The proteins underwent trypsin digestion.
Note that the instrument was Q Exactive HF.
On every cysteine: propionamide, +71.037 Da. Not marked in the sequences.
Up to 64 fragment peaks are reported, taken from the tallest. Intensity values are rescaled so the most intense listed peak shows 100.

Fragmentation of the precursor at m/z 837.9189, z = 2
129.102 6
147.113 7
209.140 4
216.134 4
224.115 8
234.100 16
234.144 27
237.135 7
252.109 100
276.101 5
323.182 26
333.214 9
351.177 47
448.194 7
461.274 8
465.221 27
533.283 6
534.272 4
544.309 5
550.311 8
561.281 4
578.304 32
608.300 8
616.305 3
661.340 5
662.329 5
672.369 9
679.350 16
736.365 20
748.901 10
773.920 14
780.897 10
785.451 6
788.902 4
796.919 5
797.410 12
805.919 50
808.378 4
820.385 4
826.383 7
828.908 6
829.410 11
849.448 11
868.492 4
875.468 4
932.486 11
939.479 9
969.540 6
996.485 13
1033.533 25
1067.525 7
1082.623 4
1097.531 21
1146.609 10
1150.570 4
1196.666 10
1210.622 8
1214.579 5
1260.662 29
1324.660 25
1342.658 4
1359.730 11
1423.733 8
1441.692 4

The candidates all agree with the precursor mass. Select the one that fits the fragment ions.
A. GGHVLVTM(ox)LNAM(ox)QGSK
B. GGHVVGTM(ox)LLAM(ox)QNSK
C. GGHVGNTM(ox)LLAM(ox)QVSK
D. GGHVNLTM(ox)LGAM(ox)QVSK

D: GGHVNLTM(ox)LGAM(ox)QVSK.

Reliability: 99%
Ions assigned: [(129.10, "y1-H2O"), (147.11, "y1"), (209.14, "internal HV-CO"), (216.13, "y2-H2O"), (224.12, "a3"), (234.10, "b3-H2O"), (234.14, "y2"), (237.14, "internal HV"), (252.11, "b3"), (276.10, "internal M(ox)Q"), (323.18, "a4"), (333.21, "y3"), (351.18, "b4"), (448.19, "b5-NH3"), (461.27, "y4"), (465.22, "b5"), (534.27, "b11^2"), (544.31, "y5-CH4SO"), (550.31, "a6"), (561.28, "b6-NH3"), (578.30, "b6"), (608.30, "y5"), (661.34, "b7-H2O"), (662.33, "b7-NH3"), (672.37, "y7-CH4SO"), (679.35, "b7"), (736.37, "y7"), (748.90, "y14-CH4SO^2"), (780.90, "y14^2"), (785.45, "y8-CH4SO"), (805.92, "p-CH4SO^2"), (808.38, "b8-H2O"), (826.38, "b8"), (828.91, "p-H2O^2"), (829.41, "p-NH3^2"), (849.45, "y8"), (875.47, "b9-CH4SO"), (932.49, "y9-CH4SO"), (939.48, "b9"), (996.49, "b10"), (1033.53, "y10-CH4SO"), (1067.53, "b11"), (1097.53, "y10"), (1150.57, "b12-CH4SO"), (1210.62, "y11"), (1214.58, "b12"), (1260.66, "y12-CH4SO"), (1324.66, "y12"), (1359.73, "y13-CH4SO"), (1423.73, "y13"), (1441.69, "b14")]